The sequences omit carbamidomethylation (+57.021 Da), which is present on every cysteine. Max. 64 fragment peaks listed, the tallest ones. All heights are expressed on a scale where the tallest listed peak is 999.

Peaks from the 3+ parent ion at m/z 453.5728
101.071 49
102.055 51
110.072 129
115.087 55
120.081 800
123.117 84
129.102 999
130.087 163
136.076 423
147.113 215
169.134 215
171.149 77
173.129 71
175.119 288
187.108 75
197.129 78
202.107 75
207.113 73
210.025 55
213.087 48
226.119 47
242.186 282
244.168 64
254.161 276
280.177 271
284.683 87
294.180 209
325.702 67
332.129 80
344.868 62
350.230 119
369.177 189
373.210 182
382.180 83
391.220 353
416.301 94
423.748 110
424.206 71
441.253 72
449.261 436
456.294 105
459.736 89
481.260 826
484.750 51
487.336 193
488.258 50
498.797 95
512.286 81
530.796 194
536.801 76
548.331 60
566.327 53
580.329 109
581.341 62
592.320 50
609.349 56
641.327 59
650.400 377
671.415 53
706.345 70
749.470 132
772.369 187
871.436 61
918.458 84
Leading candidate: RPHPVMEAFFK (almost certain, 99%)
PTMs: none
Mass error: +0.0 ppm
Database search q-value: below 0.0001
Protein's organism: Ectocarpus siliculosus
Order not shown by the fragments: R1-P2
Assignments: imm(E) at 102.055 | imm(H) at 110.072 | imm(F) at 120.081 | y1-H2O at 129.102 | y1-NH3 at 130.087 | y1 at 147.113 | b3-H2O++ at 187.108 | b2 at 254.161 | y2 at 294.180 | int(MEA) at 332.129 | b3-H2O at 373.210 | b3 at 391.220 | y3 at 441.253 | b8++ at 459.736 | y8++ at 484.750 | y4 at 512.286 | y5 at 641.327 | y6 at 772.369 | y7 at 871.436 | b8 at 918.458

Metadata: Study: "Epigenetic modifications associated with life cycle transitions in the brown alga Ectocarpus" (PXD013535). The analysed material came from Ectocarpus siliculosus. Proteins were proteolysed with trypsin. Instrument: Q Exactive HF-X (fragmentation by HCD).